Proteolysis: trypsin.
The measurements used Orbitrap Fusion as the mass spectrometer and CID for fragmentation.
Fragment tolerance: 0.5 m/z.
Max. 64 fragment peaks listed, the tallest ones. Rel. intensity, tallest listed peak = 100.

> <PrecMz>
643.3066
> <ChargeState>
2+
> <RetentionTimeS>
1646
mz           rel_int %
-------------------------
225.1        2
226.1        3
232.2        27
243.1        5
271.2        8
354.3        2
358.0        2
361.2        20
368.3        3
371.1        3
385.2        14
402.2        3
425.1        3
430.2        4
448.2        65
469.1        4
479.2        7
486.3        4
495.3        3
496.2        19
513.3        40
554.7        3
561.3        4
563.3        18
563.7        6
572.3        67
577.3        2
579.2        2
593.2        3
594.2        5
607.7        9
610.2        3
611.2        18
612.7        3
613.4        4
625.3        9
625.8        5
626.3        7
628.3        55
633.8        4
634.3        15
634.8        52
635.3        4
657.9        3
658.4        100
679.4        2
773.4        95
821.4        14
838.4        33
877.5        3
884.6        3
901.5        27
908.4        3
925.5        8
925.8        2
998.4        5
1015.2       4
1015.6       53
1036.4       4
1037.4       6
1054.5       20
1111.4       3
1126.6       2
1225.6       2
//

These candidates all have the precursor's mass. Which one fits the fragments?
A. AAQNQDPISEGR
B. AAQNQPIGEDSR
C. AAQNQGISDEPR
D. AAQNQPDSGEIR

A, AAQNQDPISEGR. How many b and y ions match? 18 for A, 11 for B, 9 for C and 12 for D.

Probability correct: 99%
Ion assignments:
y2: 232.2
a3: 243.1
b3: 271.2
y3: 361.2
b4-NH3: 368.3
b4: 385.2
y4-H2O: 430.2
y4: 448.2
b5-H2O: 495.3
b5-NH3: 496.2
b5: 513.3
y5: 561.3
y10-H2O 2+: 563.3
y10 2+: 572.3
y11 2+: 607.7
b6-H2O: 610.2
b6-NH3: 611.2
b6: 628.3
precursor-H2O 2+: 634.8
y6: 658.4
y7: 773.4
b8-NH3: 821.4
b8: 838.4
y8: 901.5
b9-NH3: 908.4
b9: 925.5
y9-NH3: 998.4
y9: 1015.6
b10-NH3: 1037.4
b10: 1054.5
b11: 1111.4
y10-NH3: 1126.6